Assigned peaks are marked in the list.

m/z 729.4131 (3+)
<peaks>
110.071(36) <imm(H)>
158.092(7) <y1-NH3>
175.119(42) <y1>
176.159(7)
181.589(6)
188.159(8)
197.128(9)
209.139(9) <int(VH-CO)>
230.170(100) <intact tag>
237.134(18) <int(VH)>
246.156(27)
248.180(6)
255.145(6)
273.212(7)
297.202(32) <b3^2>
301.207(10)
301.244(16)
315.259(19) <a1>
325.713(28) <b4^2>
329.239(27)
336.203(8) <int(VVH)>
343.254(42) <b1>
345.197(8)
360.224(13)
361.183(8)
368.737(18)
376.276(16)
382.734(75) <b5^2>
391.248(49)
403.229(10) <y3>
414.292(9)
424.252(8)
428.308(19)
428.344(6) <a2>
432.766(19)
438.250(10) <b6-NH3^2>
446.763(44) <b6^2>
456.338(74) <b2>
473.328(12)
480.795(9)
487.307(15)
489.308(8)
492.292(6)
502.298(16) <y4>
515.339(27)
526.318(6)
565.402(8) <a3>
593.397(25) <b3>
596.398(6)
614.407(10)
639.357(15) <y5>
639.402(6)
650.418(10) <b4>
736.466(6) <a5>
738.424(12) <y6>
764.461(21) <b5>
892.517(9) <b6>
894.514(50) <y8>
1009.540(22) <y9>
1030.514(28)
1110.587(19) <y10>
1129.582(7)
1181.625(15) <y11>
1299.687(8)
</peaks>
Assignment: (tmt)-IIHGNQIATN(deam)GVVHVIDR
How sure: 99%
Elemental formula: C93[13C]4H161N28[15N]O28 | Calculated monoisotopic mass: 2185.2170 Da | Mass error: +0.2 ppm | Intensity explained: 64% | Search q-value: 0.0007

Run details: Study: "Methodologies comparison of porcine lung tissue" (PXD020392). Sample origin: Sus scrofa domesticus. Sample details: material: lung tissue; tmt mix: control and hydrogen sulfide inhalation lung samples; fraction: fraction 4. The digesting enzyme was trypsin. Peptides were fragmented with HCD and the spectra were recorded on Orbitrap Fusion Lumos.